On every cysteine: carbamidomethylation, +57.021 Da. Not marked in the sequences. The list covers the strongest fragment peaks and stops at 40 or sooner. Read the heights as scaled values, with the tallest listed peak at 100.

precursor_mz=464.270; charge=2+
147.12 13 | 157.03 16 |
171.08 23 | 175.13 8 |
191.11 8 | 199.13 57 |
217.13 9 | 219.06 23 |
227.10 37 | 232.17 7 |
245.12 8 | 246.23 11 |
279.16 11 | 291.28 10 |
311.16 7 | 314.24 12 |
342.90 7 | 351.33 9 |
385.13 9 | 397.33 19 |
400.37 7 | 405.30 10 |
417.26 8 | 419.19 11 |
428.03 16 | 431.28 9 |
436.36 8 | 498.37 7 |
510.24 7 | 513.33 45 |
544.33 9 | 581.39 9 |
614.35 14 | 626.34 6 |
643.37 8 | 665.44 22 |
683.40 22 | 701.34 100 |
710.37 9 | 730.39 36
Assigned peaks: {"y1 +R": 175.13, "y5": 513.33, "y6 +T": 614.35, "y7 +S": 701.34, "y7²⁺": 351.33, "b2 +LL": 227.10, "b3 +S": 314.24, "y1-H2O": 157.03, "y3-H2O": 311.16, "y7-H2O": 683.40, "b4-H2O": 397.33, "b6-H2O": 581.39, "a2": 199.13}
Candidate: LLSTPSGPR
Est. probability: 0.98
PTMs: none; Molecular formula: C40H70N12O13; Theoretical neutral mass: 926.5185 Da

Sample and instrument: The biological source of the sample is Leishmania donovani. Deep proteome profiling of Leishmania donovani HU3 promastigotes used for proteogenomic re-annotation of the genome, including new protein-coding genes, N-terminal extensions and post-translational modifications. A single cultured sample was digested by different procedures (S-Trap or in-gel, trypsin or chymotrypsin) and analysed by LC-MS/MS; there are no experimental groups. Peptides were produced with trypsin as the protease. Instrument for these spectra: LTQ Orbitrap Velos. MS2 resolution: low (0.5 m/z tolerance).